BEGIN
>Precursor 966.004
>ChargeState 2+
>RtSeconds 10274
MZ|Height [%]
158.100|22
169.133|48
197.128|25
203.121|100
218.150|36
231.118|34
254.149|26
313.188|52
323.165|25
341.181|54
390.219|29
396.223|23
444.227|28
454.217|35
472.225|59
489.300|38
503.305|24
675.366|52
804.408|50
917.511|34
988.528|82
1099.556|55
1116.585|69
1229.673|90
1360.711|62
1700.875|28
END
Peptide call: MVSGPVMIQALEGESAIAK
Confidence: 0.99
Calculated monoisotopic mass: 1929.9904 Da; Share of listed intensity explained: 87%; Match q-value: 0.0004; Precursor neutral mass: 1929.993 Da; Cleavage: one end was not made by the enzyme
Peak assignments:
m/z 218.150: y2
m/z 489.300: y5
m/z 675.366: y7
m/z 804.408: y8
m/z 988.528: y10
m/z 1116.585: y11
m/z 1229.673: y12
m/z 1360.711: y13
m/z 1700.875: y17
m/z 231.118: b2
m/z 472.225: b5
m/z 1099.556: y11-NH3
m/z 454.217: b5-H2O
m/z 203.121: a2
m/z 444.227: a5
m/z 169.133: internal-PV-CO
m/z 197.128: internal-PV
m/z 254.149: internal-GPV
m/z 313.188: internal-IQA
m/z 341.181: internal-VSGP

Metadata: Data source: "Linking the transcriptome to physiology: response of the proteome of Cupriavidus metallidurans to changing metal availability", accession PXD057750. Organism(s): Cupriavidus metallidurans CH34. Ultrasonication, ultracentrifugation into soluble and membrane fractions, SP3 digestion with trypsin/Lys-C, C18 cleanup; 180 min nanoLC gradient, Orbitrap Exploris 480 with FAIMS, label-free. The sample: medium: Tris-buffered mineral salt medium with sodium gluconate. The peptides result from digestion with trypsin. Spectra were acquired by HCD fragmentation; the instrument was Orbitrap Exploris 480.